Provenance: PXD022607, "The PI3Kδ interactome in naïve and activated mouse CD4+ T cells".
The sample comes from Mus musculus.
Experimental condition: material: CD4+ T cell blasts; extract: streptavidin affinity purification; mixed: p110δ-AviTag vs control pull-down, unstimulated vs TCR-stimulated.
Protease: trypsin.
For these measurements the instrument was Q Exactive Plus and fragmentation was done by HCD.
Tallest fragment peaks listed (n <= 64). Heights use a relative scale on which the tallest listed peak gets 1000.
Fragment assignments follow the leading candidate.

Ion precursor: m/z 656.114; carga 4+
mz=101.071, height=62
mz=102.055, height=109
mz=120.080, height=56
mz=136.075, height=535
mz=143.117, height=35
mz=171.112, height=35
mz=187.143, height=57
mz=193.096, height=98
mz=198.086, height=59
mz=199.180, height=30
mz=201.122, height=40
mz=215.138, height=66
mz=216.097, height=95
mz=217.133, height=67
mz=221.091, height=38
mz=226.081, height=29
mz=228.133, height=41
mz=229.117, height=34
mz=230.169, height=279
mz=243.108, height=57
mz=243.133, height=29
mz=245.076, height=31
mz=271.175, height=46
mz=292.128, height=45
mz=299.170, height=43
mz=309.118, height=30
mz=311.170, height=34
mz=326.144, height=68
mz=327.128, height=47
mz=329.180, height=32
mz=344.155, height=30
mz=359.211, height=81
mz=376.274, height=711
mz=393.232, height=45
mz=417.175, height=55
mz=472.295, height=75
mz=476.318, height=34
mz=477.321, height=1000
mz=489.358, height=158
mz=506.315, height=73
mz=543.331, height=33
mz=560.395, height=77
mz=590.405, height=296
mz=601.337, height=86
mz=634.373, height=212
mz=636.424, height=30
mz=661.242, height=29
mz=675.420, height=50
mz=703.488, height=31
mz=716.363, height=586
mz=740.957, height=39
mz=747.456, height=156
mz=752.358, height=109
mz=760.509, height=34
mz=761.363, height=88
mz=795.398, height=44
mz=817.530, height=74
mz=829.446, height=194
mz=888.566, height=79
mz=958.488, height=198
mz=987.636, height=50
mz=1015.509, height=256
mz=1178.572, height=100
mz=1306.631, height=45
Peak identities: {"y1 +K(+229.16)": 376.274, "y2 +T": 477.321, "y3 +I": 590.405, "y4 +L": 703.488, "y5 +G": 760.509, "y6 +G": 817.530, "y7 +A": 888.566, "y8 +V": 987.636, "b1 +(+229.16)-E": 359.211, "b2 +L": 472.295, "b3 +E": 601.337, "b4 +D": 716.363, "b5 +L": 829.446, "b6 +E": 958.488, "b7 +G": 1015.509, "b8 +Y": 1178.572, "b9 +Q": 1306.631, "internal-VA-CO": 143.117, "internal-VA": 171.112, "internal-TI-CO": 187.143, "internal-GY-CO": 193.096, "internal-NT-H2O": 198.086, "internal-DL-CO": 201.122, "internal-TI": 215.138, "internal-NT": 216.097, "internal-GY": 221.091, "internal-VAG": 228.133, "internal-DL": 229.117, "internal-QN": 243.108, "internal-LE": 243.133, "internal-ED": 245.076, "internal-YQ": 292.128, "internal-AGGL": 299.170, "internal-NTI-H2O": 311.170, "internal-QNT-H2O": 326.144, "internal-NTI": 329.180, "internal-QNT": 344.155, "immonium Q": 101.071, "immonium E": 102.055, "immonium Y": 136.075, "intact tag": 230.169}
Candidate sequences:
* (+229.16)-ELEDLEGYQNTIVAGGLITK(+229.16) (prob. 99%)
Theoretical neutral mass: 2620.4365 Da
Intensity explained: 79%
Cleavages seen: 17 of 19
Organism: Mus musculus
Neutral mass: 2620.427 Da